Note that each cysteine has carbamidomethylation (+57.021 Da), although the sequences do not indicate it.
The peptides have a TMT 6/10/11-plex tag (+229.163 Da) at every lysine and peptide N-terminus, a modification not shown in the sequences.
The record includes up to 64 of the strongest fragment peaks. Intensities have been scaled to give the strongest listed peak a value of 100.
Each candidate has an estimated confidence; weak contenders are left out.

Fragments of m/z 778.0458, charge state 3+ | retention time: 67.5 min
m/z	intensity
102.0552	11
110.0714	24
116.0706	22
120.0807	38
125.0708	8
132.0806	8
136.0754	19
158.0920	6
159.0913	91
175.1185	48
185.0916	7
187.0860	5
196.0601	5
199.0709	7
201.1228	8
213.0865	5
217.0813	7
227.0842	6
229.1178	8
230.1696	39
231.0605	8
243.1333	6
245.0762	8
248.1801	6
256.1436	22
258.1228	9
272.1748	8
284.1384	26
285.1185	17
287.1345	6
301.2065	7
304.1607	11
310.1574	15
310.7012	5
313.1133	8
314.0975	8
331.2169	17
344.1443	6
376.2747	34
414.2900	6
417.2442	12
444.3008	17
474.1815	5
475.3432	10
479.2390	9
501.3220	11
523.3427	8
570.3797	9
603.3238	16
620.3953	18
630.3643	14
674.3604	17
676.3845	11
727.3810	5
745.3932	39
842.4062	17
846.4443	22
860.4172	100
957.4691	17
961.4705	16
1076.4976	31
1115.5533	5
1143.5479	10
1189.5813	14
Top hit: TLGEDDPWLDDTAAWIER
Match confidence: 98%
Molecular formula: C101[13C]4H155N24[15N]O35; Mass error: -2.8 ppm; Intensity explained: 69%; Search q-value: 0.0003; Protein: U4/U6.U5 tri-snRNP-associated protein 1 (Sart1, Q9Z315); Position in protein: 189-206; Taxon: Mus musculus; Observed mass: 2331.116 Da
Annotation: 102.0552 (Imm-E); 158.0920 (y1-NH3); 159.0913 (Imm-W); 175.1185 (y1); 185.0916 (int. DP-CO); 199.0709 (int. DT-H2O); 201.1228 (int. LD-CO); 213.0865 (int. DP); 217.0813 (int. DT); 229.1178 (int. LD); 230.1696 (whole tag); 231.0605 (int. DD); 243.1333 (int. IE); 245.0762 (int. ED); 256.1436 (int. PW-CO); 258.1228 (int. AW); 284.1384 (int. PW); 287.1345 (y2-NH3); 304.1607 (y2); 331.2169 (b1); 344.1443 (int. LDD); 417.2442 (y3); 444.3008 (b2); 501.3220 (b3); 603.3238 (y4); 630.3643 (b4); 674.3604 (y5); 727.3810 (b5-H2O); 745.3932 (b5); 842.4062 (b6-H2O); 846.4443 (y7); 860.4172 (b6); 957.4691 (b7); 961.4705 (y8); 1076.4976 (y9); 1115.5533 (a8); 1143.5479 (b8); 1189.5813 (y10)

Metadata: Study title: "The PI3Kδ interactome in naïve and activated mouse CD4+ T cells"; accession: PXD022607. The sample is from Mus musculus. The sample: material: CD4+ T cell blasts; extract: streptavidin affinity purification; mixed: p110δ-AviTag vs control pull-down, unstimulated vs TCR-stimulated. Proteolysis: trypsin. The peptide ions were fragmented by HCD; the mass spectrometer was Q Exactive Plus.